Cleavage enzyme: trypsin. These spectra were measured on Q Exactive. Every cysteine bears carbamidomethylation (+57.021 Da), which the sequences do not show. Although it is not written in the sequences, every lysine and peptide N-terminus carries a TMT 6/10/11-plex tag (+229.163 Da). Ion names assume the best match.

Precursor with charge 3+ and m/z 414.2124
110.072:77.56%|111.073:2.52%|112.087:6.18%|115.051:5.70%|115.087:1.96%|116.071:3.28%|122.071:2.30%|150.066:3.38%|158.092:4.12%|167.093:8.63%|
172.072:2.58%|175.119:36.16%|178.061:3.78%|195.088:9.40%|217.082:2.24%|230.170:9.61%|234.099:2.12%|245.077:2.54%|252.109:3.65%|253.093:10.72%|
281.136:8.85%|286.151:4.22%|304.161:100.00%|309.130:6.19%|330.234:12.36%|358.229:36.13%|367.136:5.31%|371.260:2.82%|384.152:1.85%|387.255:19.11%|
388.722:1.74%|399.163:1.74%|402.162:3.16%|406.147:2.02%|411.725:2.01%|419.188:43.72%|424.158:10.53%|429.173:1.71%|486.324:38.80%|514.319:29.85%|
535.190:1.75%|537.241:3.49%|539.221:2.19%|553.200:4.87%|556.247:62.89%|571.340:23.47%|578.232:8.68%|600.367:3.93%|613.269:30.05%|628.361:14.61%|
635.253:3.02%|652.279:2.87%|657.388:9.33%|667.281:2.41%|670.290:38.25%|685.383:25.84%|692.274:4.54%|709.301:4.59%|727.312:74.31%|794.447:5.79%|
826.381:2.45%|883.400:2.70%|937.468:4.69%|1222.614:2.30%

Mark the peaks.
304.16 -> y2+, 110.07 -> imm H, 727.31 -> y7+, 556.25 -> y4+, 419.19 -> y3+, 486.32 -> a4+, 670.29 -> y6+, 175.12 -> y1+, 358.23 -> b2+, 613.27 -> y5+, 514.32 -> b4+, 685.38 -> b7+, 571.34 -> b5+, 387.26 -> a3+, 628.36 -> b6+, 330.23 -> a2+, 253.09 -> internal HD, 230.17 -> intact tag, 195.09 -> internal GH, 657.39 -> a7+, 167.09 -> internal GH-CO, 309.13 -> internal GGGH, 112.09 -> imm R-NH3, 115.05 -> internal GG, 367.14 -> internal GGHD, 937.47 -> b9+, 709.30 -> y7-H2O+, 286.15 -> y2-H2O+, 158.09 -> y1-NH3+, 600.37 -> a6+, 252.11 -> internal GGH, 402.16 -> y3-NH3+, 652.28 -> y6-H2O+, 883.40 -> y9+, 172.07 -> internal GGG, 245.08 -> internal DE, 111.07 -> imm H 13C, 826.38 -> y8+, 217.08 -> internal DE-CO, 539.22 -> y4-NH3+, 411.73 -> b8++

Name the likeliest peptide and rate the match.
1) GAGVGGGHDER (confident)

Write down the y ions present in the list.
y1, y2, y3, y4, y5, y6, y7, y8 and y9.

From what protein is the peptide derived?
ATP-dependent zinc metalloprotease FtsH (ftsH, A0A0E7WS66), residues 274 to 284; number of other genes with the same peptide: 2.

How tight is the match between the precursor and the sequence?
By calculation the m/z is 414.2126, which means an error of -0.4 ppm.

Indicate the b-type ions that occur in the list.
b2, b4, b5, b6, b7, b8 and b9.